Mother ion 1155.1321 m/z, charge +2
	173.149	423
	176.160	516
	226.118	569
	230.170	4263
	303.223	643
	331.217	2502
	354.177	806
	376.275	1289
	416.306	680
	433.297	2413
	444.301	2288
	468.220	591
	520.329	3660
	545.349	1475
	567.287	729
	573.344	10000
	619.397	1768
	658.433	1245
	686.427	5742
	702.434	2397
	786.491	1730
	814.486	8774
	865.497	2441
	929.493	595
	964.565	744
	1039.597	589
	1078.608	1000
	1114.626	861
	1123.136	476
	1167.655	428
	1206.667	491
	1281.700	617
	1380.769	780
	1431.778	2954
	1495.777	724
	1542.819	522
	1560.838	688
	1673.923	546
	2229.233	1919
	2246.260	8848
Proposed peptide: [TMT6plex]-TLEIQPQQNVYM[Oxidation]VSGK[TMT6plex], 99%
Modified residues: a TMT 6/10/11-plex tag on the N-terminus, oxidation on M12 and a TMT 6/10/11-plex tag on K16
Formula: C96[13C]8H171N23[15N]2O31S
Mass error: -0.3 ppm
Backbone bonds with an ion: 13 of 15
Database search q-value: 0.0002
Observed mass: 2308.250 Da
Fragment assignments: 226.118: internal-QP, 230.170: tag ion, 303.223: a1, 331.217: b1, 354.177: internal-QPQ, 376.275: y1, 416.306: a2, 433.297: y2, 444.301: b2, 468.220: internal-PQQN, 520.329: y3, 545.349: a3, 567.287: internal-PQQNV, 573.344: b3, 619.397: y4, 658.433: a4, 686.427: b4, 702.434: y5-CH4SO, 786.491: a5, 814.486: b5, 865.497: y6-CH4SO, 929.493: y6, 964.565: y7-CH4SO, 1039.597: b7, 1078.608: y8-CH4SO, 1123.136: precursor-CH4SO^2, 1167.655: b8, 1206.667: y9-CH4SO, 1281.700: b9, 1380.769: b10, 1431.778: y11-CH4SO, 1495.777: y11

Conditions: Sample organism: Staphylococcus aureus. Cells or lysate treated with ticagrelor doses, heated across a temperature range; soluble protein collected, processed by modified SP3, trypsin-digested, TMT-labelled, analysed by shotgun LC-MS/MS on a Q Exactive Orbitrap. Recorded for this sample: tmt mix: ticagrelor doses and temperatures (2D thermal proteome profiling). The digest was prepared with trypsin. Measurements were performed with Q Exactive as the instrument.